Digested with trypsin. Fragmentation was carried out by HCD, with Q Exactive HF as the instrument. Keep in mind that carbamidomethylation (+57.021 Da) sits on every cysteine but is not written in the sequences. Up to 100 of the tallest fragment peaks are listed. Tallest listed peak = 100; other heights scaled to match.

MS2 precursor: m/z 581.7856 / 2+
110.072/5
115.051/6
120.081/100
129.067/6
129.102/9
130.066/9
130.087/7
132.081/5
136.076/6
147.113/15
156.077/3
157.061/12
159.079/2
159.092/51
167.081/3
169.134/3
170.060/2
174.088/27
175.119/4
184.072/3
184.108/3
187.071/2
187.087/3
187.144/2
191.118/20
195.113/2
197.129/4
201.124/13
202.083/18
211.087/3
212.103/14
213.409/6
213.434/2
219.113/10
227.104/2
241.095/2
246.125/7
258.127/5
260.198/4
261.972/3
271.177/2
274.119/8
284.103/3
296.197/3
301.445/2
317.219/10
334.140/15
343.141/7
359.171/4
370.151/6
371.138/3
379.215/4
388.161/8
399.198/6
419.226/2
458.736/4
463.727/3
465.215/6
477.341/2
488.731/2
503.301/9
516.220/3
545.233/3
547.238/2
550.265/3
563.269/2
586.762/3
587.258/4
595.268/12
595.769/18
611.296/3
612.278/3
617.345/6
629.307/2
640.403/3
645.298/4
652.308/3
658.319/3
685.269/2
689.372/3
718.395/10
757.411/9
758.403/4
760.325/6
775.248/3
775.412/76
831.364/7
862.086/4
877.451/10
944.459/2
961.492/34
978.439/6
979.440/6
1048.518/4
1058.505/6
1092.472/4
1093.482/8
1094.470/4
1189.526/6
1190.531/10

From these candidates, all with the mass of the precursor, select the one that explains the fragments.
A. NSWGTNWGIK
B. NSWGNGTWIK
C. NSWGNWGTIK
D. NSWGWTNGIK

Candidate A: NSWGTNWGIK. b and y ions with a match: 11 for A, 8 for B, 8 for C and 9 for D.

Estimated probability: 99%
Peak labels: y1-H2O = 129.102 | y1-NH3 = 130.087 | y1 = 147.113 | immonium W = 159.092 | a2 = 174.088 | b2-H2O = 184.072 | b2 = 202.083 | y2 = 260.198 | y3 = 317.219 | b3-H2O = 370.151 | b3-NH3 = 371.138 | b3 = 388.161 | y4 = 503.301 | y5 = 617.345 | y6 = 718.395 | y7 = 775.412 | y8-NH3 = 944.459 | y8 = 961.492 | y9 = 1048.518